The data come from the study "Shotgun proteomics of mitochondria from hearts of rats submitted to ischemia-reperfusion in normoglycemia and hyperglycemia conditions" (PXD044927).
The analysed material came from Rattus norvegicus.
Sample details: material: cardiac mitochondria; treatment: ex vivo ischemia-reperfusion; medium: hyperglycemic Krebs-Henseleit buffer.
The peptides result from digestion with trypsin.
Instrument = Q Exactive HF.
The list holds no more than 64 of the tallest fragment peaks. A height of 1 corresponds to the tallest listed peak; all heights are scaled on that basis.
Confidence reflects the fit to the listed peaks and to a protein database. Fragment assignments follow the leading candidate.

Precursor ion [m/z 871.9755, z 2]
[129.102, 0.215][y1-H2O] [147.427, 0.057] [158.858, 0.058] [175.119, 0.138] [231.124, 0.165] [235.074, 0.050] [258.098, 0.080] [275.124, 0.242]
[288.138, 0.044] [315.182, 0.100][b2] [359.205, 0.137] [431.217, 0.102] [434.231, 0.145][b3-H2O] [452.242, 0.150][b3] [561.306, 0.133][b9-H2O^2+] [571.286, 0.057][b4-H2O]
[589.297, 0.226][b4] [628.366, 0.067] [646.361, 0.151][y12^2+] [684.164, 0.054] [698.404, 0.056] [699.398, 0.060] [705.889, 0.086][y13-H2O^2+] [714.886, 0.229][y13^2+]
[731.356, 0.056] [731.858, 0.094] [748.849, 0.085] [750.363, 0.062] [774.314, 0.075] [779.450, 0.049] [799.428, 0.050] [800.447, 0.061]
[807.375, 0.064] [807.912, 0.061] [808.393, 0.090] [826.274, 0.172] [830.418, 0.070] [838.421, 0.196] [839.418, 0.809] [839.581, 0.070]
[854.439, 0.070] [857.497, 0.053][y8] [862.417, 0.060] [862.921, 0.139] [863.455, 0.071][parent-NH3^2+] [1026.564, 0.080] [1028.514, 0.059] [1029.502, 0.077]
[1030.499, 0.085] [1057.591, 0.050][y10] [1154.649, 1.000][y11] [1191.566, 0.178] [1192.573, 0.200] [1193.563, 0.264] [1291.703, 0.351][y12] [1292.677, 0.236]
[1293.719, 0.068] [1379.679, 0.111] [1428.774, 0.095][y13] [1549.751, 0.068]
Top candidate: WKHHPSIRPTLEGGK
Est. probability: 0.90
Monoisotopic mass: 1741.9376 Da
Precursor error: -0.7 ppm
Matched intensity: 38%
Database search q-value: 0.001
Source protein: Electron transfer flavoprotein-ubiquinone oxidoreductase, mitochondrial (Etfdh, Q6UPE1)
Residues: 342-356
Organism: Rattus norvegicus
Precursor neutral mass: 1741.936 Da